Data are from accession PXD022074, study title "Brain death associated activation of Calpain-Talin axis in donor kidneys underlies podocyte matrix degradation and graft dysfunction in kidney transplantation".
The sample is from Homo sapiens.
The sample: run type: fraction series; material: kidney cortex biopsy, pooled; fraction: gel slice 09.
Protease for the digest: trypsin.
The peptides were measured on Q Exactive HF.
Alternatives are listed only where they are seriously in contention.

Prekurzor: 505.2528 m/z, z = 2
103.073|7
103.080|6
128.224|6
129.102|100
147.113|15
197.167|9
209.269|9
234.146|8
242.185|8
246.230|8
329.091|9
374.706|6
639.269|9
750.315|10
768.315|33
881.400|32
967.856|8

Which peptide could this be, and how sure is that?
KLEGC[Carbamidomethyl]TSSK, 99%

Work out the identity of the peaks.
129.102 [y1-H2O], 147.113 [y1], 234.146 [y2], 242.185 [b2], 639.269 [y6], 750.315 [y7-H2O], 768.315 [y7], 881.400 [y8]

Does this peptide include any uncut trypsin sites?
Total missed: 1 (after K1).

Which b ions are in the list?
b2.